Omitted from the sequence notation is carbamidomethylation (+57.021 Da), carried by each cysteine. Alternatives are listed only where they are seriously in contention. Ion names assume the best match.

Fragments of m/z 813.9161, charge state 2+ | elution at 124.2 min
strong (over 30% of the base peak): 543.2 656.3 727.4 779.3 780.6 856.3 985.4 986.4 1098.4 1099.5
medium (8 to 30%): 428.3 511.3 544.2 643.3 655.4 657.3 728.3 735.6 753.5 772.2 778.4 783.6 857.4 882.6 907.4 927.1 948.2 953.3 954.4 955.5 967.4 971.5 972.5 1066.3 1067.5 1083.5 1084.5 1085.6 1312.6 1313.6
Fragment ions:
| m/z | ion |
|---|---|
| 428.3 | y3 |
| 543.2 | y4 |
| 656.3 | y5 |
| 727.4 | y6 |
| 856.3 | y7 |
| 985.4 | y8 |
| 1098.4 | y9 |
| 1312.6 | y11 |
| 971.5 | b9 |
| 1084.5 | b10 |
| 967.4 | y8-H2O |
| 511.3 | b5-H2O |
| 544.2 | y4 M+1 |
| 657.3 | y5 M+1 |
| 728.3 | y6 M+1 |
| 857.4 | y7 M+1 |
| 972.5 | b9 M+1 |
| 986.4 | y8 M+1 |
| 1085.6 | b10 M+1 |
| 1099.5 | y9 M+1 |
| 1313.6 | y11 M+1 |
Sequence: NTVTLLEEALDQDR[+10.0083] (very strong)
PTMs: a heavy SILAC label on R14 | Calculated mass: 1625.8136 Da | Matched intensity: 66% | Cleavages seen: 8 of 13 | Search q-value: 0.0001 | From protein: Arf-GAP with SH3 domain, ANK repeat and PH domain-containing protein 1 (ASAP1, Q9ULH1) | Protein positions: 55-68 | Species: Homo sapiens | Residues whose order the peaks leave open: N1-V3, T4-L5, Q12-R14

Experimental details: Species of origin: Homo sapiens. SILAC-labelled (light/medium/heavy) RPE-1 cells lysed in NP40 buffer; GFP nanotrap immunoisolation; pooled beads eluted in LDS buffer; SDS-PAGE separation; LC-MS/MS on LTQ Orbitrap Velos. Sample details: strain: RPE-1; material: cell lysate; extract: GFP nanotrap immunoprecipitation; silac channels: GFP (light), GFP-SNX3 (medium), GFP-SNX12 (heavy). The enzyme used for digestion was trypsin. The instrument in this experiment was LTQ Orbitrap Velos; ions were fragmented by CID. Fragments were measured at unit resolution, so match them within 0.5 m/z.